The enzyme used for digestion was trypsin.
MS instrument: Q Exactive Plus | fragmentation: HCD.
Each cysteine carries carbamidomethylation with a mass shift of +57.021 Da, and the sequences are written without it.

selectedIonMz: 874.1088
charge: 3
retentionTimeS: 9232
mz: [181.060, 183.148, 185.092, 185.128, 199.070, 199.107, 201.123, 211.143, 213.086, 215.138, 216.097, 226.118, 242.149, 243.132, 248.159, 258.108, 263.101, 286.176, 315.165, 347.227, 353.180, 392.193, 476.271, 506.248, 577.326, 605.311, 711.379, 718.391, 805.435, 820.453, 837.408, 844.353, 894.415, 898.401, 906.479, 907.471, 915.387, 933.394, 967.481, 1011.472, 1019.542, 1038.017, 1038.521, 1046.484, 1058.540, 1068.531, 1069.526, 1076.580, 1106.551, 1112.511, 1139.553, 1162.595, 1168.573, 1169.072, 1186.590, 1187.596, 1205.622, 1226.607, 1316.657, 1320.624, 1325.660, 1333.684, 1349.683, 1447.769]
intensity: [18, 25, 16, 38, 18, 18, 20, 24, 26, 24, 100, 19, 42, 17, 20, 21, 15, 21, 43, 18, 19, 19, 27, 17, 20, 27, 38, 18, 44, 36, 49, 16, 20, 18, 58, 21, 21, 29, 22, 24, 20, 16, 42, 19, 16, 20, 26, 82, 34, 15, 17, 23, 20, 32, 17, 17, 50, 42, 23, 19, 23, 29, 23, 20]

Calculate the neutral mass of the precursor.
2619.305 Da [(m/z − 1.00728) × 3].

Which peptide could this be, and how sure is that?
SQVMDEATALQLQEGLTSIEEVTK
Posterior probability: 99%

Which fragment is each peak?
248.159 y2 | 347.227 y3 | 476.271 y4 | 605.311 y5 | 718.391 y6 | 805.435 y7 | 906.479 y8 | 1076.580 y10 | 1205.622 y11 | 1333.684 y12 | 216.097 b2 | 315.165 b3 | 933.394 b9 | 1046.484 b10 | 1316.657 y12-17 | 199.070 b2-17 | 844.353 b8-18 | 915.387 b9-18 | 286.176 TAL internal

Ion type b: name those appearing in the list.
b2, b3, b9 and b10.

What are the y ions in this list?
y2, y3, y4, y5, y6, y7, y8, y10, y11 and y12.

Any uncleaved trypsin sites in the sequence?
No missed cleavages.

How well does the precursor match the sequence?
m/z calculated: 874.1056. Resulting error: +3.7 ppm.